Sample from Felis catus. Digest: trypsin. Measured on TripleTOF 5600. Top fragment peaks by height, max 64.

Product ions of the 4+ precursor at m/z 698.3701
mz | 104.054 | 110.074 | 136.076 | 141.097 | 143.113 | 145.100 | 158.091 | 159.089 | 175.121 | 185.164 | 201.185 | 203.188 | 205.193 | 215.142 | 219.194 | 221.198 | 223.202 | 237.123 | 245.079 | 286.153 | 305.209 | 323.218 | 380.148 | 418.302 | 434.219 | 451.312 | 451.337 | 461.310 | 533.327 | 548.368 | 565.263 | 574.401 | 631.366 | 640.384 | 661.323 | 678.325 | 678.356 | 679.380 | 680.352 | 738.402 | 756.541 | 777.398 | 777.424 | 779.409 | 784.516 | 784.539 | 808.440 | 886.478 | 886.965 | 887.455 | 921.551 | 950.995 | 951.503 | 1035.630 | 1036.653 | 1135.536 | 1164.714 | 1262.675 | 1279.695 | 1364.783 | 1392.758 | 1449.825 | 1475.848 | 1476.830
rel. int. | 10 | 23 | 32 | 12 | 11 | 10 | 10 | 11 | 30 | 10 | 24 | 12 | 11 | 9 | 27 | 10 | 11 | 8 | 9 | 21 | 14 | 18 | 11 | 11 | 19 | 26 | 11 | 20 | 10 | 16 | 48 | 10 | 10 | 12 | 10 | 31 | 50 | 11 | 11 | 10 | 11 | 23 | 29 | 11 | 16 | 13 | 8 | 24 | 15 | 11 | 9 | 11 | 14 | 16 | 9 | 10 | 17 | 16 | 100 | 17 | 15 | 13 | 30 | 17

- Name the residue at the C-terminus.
  Arginine, i.e. R.

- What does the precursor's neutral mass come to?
  2789.451 Da, calculated as (m/z − 1.00728) × 4.

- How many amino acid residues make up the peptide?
  20 residues in total.

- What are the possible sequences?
  - [+304.2054]-RIPIHNEDITYDELVLMMQR (0.99)

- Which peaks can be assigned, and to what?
  M immonium 104.054
H immonium 110.074
Y immonium 136.076
y_1-NH3 158.091
y_1 175.121
int IT 215.142
int ED 245.079
y_2-NH3 286.153
int TYD 380.148
y_3 434.219
b_1 461.310
y_4 565.263
b_2 574.401
b_8-H2O++ 631.366
y_5-NH3 661.323
y_5 678.356
a_4 756.541
y_19+++ 777.398
y_6 777.424
b_4 784.539
b_12++ 886.478
b_13++ 950.995
b_13++ iso1 951.503
b_6 1035.630
b_8-NH3 1262.675
b_8 1279.695
b_10-H2O 1475.848
b_10-NH3 1476.830

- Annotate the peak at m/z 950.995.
  At m/z 950.995: b_13++, corresponding to the first 13 residues (RIPIHNEDITYDE), charge 2+.

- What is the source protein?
  PB1 domain-containing protein (TFG, A0ABI7X9T2), residues 23 to 42.

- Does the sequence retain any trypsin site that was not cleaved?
  1 missed: after R1.

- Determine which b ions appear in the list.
  b1, b2, b4, b6, b8, b12 and b13.